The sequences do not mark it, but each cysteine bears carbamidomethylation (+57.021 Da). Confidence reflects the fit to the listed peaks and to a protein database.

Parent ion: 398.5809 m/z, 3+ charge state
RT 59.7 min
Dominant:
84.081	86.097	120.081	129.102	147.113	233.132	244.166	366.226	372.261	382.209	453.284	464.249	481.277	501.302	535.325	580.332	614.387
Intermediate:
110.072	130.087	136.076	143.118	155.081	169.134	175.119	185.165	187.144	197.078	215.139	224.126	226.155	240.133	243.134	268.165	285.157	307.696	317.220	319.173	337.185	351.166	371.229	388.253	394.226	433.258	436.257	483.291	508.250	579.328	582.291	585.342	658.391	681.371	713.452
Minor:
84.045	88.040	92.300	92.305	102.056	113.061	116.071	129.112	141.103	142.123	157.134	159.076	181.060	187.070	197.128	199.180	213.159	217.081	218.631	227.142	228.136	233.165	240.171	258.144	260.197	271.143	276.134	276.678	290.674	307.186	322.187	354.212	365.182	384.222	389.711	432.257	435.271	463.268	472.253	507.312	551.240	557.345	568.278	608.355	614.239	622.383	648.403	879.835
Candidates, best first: {"PGLNVVLEKPK": "high, 99%"}
Modified residues: none
Precursor mass error: +2.4 ppm
Cleavages seen: 10 of 10
From protein: Probable rRNA-processing protein EBP2 (Ebna1bp2, Q9D903)
Residues: 34-44
Protein's organism: Mus musculus
Observed mass: 1192.721 Da
Fragment matches: y1 = 147.113, y2 = 244.166, y3 = 372.261, y4 = 501.302, y5 = 614.387, y5 2+ = 307.696, y6 = 713.452, y10 3+ = 366.226, b2 = 155.081, b3 = 268.165, b4 = 382.209, b5 = 481.277, y1-H2O = 129.102, y1-NH3 = 130.087, y2-H2O = 226.155, y4-H2O = 483.291, b4-NH3 = 365.182, b5-H2O = 463.268, b5-NH3 = 464.249, a3 = 240.171, a4 = 354.212, a5 = 453.284, internal-VL-CO = 185.165, internal-VL = 213.159, internal-LE-CO = 215.139, internal-LN = 228.136, internal-EK-H2O = 240.133, internal-LE = 243.134, internal-EK = 258.144, internal-GLN = 285.157, internal-LEK = 371.229, internal-GLNV = 384.222, immonium E-H2O = 84.045, immonium K-NH3 = 84.081, immonium L/I = 86.097, immonium E = 102.056

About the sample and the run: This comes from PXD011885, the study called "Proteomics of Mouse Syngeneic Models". Species: Mus musculus. Conditions of this sample: strain: MC38; tumor type: colorectal cancer; extract: membrane-enriched fraction. Digestion was done with trypsin. Precursors were fragmented using HCD; instrument: Q Exactive.